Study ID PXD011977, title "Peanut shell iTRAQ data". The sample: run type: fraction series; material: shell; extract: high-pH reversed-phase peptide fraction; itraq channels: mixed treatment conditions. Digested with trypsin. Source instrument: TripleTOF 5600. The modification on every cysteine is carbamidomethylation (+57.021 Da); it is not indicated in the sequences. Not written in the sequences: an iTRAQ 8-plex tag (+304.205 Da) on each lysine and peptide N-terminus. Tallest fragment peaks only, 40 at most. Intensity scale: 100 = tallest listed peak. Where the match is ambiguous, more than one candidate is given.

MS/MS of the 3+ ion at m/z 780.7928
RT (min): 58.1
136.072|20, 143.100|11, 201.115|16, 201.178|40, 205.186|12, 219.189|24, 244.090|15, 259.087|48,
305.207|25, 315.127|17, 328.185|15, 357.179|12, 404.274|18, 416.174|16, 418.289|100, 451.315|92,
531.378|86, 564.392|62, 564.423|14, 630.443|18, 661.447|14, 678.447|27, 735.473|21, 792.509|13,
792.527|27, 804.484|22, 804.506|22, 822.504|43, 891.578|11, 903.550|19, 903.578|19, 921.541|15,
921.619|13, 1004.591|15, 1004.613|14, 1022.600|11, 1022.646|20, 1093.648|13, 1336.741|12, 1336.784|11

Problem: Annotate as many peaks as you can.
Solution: y1 +K (451.315), y2 +I (564.392), y4 +DI (792.509), y5 +V (891.578), b1 +L (418.289), b2 +I (531.378), b3 +F (678.447), b4 +G (735.473), b5 +S (822.504), b7 +VT (1022.600), b8 +A (1093.648), b10 +QD (1336.741), b5-H2O (804.484), b6-H2O (903.550), b7-H2O (1004.613), internal QD (244.090), internal AQD (315.127), internal DLV (328.185), internal TAQD (416.174)

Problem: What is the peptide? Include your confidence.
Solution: LIFGSVTAQDLVDIIK
Chance of being right: 0.99
Also possible: none close

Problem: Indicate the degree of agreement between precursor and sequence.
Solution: Theory gives m/z 780.8048; the error is then -15.4 ppm.